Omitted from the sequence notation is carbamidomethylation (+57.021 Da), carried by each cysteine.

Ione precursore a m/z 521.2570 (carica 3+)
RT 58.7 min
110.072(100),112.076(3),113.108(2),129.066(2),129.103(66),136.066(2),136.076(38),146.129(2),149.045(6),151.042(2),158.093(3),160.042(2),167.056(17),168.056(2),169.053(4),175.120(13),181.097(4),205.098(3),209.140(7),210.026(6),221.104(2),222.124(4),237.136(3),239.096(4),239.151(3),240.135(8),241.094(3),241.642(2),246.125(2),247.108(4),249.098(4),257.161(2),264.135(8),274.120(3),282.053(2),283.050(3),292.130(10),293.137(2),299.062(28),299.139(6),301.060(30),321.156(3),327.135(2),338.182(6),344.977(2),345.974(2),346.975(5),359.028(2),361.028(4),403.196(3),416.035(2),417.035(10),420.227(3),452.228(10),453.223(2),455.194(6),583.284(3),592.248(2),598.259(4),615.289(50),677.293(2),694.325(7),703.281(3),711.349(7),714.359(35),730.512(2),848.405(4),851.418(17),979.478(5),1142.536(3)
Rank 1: KQYYQHVYNYR - confident, 99%
Chemical formula: C73H100N20O19; Monoisotopic mass: 1560.7474 Da; Precursor mass error: +1.2 ppm; Share of listed intensity explained: 59%; Cleavages seen: 9 of 10; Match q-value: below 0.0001; Species: Leishmania tarentolae; Measured neutral mass: 1560.749 Da
Fragment ions: 175.12 -> y1; 338.18 -> y2; 452.23 -> y3; 615.29 -> y4; 714.36 -> y5; 851.42 -> y6; 979.48 -> y7; 1142.54 -> y8; 257.16 -> b2; 420.23 -> b3; 583.28 -> b4; 711.35 -> b5; 848.41 -> b6; 694.33 -> b10++; 158.09 -> y1-NH3; 321.16 -> y2-NH3; 598.26 -> y4-NH3; 239.15 -> b2-H2O; 240.14 -> b2-NH3; 403.20 -> b3-NH3; 209.14 -> internal HV-CO; 237.14 -> internal HV; 264.14 -> internal QY-CO; 292.13 -> internal QY; 299.14 -> internal YY-CO; 327.14 -> internal YY; 455.19 -> internal QYY; 110.07 -> imm H; 136.08 -> imm Y

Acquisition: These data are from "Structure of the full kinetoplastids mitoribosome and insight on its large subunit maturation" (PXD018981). The study's record names Leishmania tarentolae and Trypanosoma cruzi cruzi. The sample was digested using trypsin. Which instrument? Q Exactive.